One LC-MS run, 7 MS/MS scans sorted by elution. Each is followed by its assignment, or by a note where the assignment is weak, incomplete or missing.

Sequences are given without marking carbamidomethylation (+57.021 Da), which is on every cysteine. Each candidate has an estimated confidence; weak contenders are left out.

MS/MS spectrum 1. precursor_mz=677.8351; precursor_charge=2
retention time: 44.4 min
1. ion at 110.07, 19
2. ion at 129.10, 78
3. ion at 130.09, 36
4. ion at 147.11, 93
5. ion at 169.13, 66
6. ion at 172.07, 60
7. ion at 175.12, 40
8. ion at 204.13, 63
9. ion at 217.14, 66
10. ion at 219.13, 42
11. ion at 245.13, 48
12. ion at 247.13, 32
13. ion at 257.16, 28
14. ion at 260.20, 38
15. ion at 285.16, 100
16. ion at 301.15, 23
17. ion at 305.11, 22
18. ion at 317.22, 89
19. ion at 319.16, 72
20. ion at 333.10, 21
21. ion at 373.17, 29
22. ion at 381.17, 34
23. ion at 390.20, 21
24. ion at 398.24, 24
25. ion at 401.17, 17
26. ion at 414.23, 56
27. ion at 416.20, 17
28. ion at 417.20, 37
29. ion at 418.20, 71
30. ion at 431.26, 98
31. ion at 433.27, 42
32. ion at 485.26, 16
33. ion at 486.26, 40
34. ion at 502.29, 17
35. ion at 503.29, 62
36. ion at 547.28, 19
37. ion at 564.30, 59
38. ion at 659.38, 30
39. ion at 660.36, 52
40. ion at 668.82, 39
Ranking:
#1 RPGMYIGSTSER selected as M+1, probability 0.55
#2 FERFDVNKDGK, probability 0.10
More than one sequence is compatible with the scan.
Peak labels for the first candidate: y1 at 175.12; p-NH3^2+ at 668.82

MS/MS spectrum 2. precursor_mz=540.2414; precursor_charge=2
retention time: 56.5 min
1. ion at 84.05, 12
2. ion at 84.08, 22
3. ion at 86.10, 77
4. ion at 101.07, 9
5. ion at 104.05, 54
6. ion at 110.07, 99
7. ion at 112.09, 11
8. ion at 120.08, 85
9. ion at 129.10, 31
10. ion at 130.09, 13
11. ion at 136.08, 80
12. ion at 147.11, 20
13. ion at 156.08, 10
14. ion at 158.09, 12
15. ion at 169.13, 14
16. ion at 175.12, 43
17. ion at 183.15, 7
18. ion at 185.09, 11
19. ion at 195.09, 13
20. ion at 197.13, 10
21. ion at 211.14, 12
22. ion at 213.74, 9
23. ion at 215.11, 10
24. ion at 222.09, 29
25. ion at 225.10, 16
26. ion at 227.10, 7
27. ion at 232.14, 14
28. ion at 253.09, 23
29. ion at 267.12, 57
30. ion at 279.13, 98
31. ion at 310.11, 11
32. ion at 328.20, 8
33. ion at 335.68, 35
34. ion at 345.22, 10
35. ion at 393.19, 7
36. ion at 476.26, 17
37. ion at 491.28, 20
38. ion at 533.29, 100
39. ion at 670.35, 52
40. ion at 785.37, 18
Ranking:
#1 MYDHGMIGR, probability 0.99
Molecular formula: C45H70N14O13S2 | Share of listed intensity explained: 65% | Backbone bonds with an ion: 7 of 8 | From protein: Coproheme decarboxylase (chdC, Q99W24) | Organism: Staphylococcus aureus | Residues whose order the peaks leave open: M1-Y2
Peak labels: y1 at 175.12; y2 at 232.14; y3 at 345.22; y4 at 476.26; y5 at 533.29; y6 at 670.35; y6^2+ at 335.68; y7 at 785.37; y7^2+ at 393.19; y1-NH3 at 158.09; y2-NH3 at 215.11; y3-NH3 at 328.20; a2 at 267.12; internal HG at 195.09; internal DH-CO at 225.10; internal DH at 253.09; internal DHG at 310.11; Imm-L/I at 86.10; Imm-M at 104.05; Imm-H at 110.07; Imm-R-NH3 at 112.09; Imm-Y at 136.08

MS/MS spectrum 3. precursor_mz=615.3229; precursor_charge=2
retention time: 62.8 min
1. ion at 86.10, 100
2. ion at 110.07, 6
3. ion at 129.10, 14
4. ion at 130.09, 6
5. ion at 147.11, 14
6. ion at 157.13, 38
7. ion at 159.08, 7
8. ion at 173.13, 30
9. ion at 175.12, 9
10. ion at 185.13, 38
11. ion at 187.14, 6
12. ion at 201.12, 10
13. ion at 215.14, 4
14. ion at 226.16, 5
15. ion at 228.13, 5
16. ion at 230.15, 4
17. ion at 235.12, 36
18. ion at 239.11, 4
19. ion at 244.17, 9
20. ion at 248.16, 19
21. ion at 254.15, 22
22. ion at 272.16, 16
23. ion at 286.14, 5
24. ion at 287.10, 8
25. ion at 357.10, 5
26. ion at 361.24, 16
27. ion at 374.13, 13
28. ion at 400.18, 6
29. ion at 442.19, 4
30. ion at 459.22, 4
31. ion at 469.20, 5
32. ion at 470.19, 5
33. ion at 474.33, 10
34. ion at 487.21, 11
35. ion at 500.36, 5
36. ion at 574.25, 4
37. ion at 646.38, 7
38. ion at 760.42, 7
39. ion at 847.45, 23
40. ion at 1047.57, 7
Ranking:
#1 ASVGDINLSEPK, probability 0.55
Peak labels: y1 at 147.11; y2 at 244.17; b2 at 159.08; y1-H2O at 129.10; y1-NH3 at 130.09; y2-H2O at 226.16; a3 at 230.15; internal GDI at 286.14; internal GDIN at 400.18; Imm-L/I at 86.10

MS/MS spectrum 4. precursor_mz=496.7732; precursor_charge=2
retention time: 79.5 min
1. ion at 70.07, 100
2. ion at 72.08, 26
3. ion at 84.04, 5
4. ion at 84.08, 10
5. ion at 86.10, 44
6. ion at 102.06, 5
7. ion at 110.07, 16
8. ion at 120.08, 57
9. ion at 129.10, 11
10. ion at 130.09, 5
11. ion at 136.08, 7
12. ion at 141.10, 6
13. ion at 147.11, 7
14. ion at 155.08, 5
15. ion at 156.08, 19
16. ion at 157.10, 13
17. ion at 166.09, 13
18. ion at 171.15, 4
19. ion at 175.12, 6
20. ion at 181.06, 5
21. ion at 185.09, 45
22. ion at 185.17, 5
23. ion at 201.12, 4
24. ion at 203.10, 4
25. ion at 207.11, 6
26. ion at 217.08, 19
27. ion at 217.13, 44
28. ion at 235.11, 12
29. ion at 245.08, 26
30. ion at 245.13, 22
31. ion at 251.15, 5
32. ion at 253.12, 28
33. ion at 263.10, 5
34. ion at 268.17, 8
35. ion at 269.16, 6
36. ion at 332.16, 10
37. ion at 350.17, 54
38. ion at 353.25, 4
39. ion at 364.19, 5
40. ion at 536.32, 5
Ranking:
#1 DEVIGPLLH, probability 0.50
Peak labels: y1 at 156.08; y2 at 269.16; y5 at 536.32; b2 at 245.08; y2-H2O at 251.15; a2 at 217.08; internal IGP at 268.17; Imm-P at 70.07; Imm-V at 72.08; Imm-E-H2O at 84.04; Imm-L/I at 86.10; Imm-E at 102.06; Imm-H at 110.07

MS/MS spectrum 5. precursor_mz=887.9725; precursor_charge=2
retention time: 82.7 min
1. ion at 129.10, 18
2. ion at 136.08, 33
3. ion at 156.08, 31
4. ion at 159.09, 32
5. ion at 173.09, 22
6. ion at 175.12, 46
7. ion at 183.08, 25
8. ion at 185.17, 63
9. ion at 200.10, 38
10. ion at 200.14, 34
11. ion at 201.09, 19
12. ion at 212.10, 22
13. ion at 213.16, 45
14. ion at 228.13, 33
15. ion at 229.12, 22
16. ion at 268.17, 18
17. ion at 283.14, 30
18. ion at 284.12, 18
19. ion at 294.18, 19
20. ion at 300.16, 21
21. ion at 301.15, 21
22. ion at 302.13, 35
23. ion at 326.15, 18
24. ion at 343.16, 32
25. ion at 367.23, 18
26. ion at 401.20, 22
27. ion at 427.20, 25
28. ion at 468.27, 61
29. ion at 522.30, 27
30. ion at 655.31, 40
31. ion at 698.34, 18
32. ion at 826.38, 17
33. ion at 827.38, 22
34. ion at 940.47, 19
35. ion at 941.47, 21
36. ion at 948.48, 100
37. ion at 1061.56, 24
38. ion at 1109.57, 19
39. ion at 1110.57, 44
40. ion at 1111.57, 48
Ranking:
#1 AQTAEVIIPNNTIDFK selected as M+1, probability 0.85
Molecular formula: C79H128N20O26 | Share of listed intensity explained: 37% | Backbone bonds with an ion: 5 of 15 | Residues whose order the peaks leave open: A1-Q2, A4-I7, P9-D14, F15-K16
Peak labels: y2 at 294.18; y8 at 948.48; y9 at 1061.56; b2 at 200.10; b3 at 301.15; y1-H2O at 129.10; b2-NH3 at 183.08; b3-H2O at 283.14; b3-NH3 at 284.12; internal AEV at 300.16; internal TAE at 302.13; internal PNN at 326.15; internal TAEV at 401.20; internal PNNT at 427.20; internal PNNTID at 655.31

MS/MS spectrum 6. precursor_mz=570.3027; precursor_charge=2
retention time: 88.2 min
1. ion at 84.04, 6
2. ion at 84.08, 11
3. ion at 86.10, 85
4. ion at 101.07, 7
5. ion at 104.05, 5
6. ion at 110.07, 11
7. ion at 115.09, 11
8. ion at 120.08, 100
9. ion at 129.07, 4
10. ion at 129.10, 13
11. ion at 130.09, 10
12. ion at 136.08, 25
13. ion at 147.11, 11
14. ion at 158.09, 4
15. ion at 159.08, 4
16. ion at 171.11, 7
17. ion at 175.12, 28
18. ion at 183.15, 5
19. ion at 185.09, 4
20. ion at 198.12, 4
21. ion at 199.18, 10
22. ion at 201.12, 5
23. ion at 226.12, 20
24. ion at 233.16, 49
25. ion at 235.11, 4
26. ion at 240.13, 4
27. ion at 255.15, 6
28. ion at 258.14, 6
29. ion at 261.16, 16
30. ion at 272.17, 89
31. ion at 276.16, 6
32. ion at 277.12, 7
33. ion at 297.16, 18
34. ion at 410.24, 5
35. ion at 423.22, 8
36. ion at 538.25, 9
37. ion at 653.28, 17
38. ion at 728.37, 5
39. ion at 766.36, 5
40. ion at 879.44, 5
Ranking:
#1 FILIN(+0.98)DFEK, probability 0.99
Molecular formula: C55H82N10O16 | Share of listed intensity explained: 56% | Backbone bonds with an ion: 7 of 8 | From protein: Ribitol-5-phosphate cytidylyltransferase 1 (tarI1, Q99WW8) | Organism: Staphylococcus aureus | Residues whose order the peaks leave open: F1-I2
Peak labels: y1 at 147.11; y2 at 276.16; y3 at 423.22; y4 at 538.25; y5 at 653.28; y6 at 766.36; y7 at 879.44; b2 at 261.16; y1-H2O at 129.10; y1-NH3 at 130.09; y2-H2O at 258.14; a2 at 233.16; internal FE at 277.12; Imm-E-H2O at 84.04; Imm-K-NH3 at 84.08; Imm-L/I at 86.10; Imm-F at 120.08

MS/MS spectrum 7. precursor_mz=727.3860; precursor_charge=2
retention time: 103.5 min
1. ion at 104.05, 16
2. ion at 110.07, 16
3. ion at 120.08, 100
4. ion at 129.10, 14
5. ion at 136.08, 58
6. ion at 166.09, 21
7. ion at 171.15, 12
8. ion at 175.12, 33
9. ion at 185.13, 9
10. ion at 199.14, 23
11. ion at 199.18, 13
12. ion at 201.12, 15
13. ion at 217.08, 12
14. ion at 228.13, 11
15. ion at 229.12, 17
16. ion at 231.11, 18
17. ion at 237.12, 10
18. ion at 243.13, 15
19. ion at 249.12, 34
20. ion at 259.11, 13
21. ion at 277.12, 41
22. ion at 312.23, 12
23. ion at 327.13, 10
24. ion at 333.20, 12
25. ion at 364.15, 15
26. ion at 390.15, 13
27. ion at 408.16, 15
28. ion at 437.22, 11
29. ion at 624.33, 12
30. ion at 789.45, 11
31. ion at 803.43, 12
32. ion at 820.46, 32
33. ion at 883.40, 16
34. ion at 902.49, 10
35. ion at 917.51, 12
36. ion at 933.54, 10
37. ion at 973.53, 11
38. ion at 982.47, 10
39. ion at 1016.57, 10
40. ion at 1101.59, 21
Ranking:
#1 EFMILPVGATTFK, probability 0.85
Molecular formula: C69H108N14O18S | Share of listed intensity explained: 43% | Backbone bonds with an ion: 5 of 12 | Residues whose order the peaks leave open: E1-F2, P6-V7, G8-K13
Peak labels: y6 at 624.33; y8 at 820.46; y9 at 933.54; b2 at 277.12; b3 at 408.16; y1-H2O at 129.10; y8-NH3 at 803.43; b2-H2O at 259.11; b3-H2O at 390.15; a2 at 249.12; internal VGA at 228.13; Imm-M at 104.05; Imm-F at 120.08

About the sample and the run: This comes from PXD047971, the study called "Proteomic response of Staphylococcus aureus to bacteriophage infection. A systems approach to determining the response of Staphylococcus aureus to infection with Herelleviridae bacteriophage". Organism(s): Staphylococcus aureus. The study asks how a phage-resistant clinical Staphylococcus aureus strain of sequence type 239 responds to infection with a Herelleviridae phage. Exponential cultures were either infected with phage vB_SauM-515A1 at MOI 10 or left uninfected for 30 min, in three biological replicates, and analysed by proteomics alongside transcriptomics. Sample details: strain: SA191REV (sequence type 239); material: cells; medium: LB. Digestion of the proteins employed trypsin. What were the spectra measured on? Q Exactive HF.